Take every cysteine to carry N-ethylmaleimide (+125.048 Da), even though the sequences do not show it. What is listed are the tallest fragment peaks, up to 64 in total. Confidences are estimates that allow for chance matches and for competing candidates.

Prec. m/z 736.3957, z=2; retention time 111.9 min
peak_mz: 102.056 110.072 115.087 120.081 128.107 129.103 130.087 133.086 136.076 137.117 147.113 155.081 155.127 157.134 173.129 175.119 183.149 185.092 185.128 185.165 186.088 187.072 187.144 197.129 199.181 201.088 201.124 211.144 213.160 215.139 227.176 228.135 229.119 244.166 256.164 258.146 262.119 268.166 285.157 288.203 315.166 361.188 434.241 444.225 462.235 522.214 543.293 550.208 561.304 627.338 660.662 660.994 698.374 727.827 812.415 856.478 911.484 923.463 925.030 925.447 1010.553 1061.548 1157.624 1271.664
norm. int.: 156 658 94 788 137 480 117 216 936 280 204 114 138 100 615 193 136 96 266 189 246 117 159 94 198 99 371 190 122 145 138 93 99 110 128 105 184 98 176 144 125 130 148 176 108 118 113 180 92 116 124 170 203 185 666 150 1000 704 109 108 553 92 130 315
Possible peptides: {"SLGGFVVNAELEAR(+10.01)": "almost certain"}
Precursor error: +4.2 ppm
Matched intensity: 46%
Neutral mass: 1470.777 Da
Order not shown by the fragments: S1-L2, E10-E12
Peak assignments: [(102.06, "Imm-E"), (120.08, "Imm-F"), (173.13, "a2"), (185.13, "y1"), (201.12, "b2"), (228.14, "internal LGG"), (256.16, "y2"), (258.15, "b3"), (262.12, "internal GGF"), (285.16, "internal VNA"), (315.17, "b4"), (361.19, "internal GGFV"), (434.24, "a5"), (444.23, "b5-H2O"), (462.24, "b5"), (543.29, "b6-H2O"), (561.30, "b6"), (627.34, "y5"), (698.37, "y6"), (812.42, "y7"), (911.48, "y8"), (1010.55, "y9"), (1157.62, "y10"), (1271.66, "y12")]

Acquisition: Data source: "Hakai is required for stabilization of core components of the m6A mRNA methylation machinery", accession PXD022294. Species of origin: Drosophila melanogaster. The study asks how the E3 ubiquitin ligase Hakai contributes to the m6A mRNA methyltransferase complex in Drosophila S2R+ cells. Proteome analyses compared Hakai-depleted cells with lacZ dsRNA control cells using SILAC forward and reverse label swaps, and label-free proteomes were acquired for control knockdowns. Conditions of this sample: strain: S2R+; material: cells; silac mix: Hakai knockdown (heavy) vs lacZ control knockdown (light), forward. For digestion, trypsin was used. Instrument: Q Exactive Plus; fragmentation: HCD.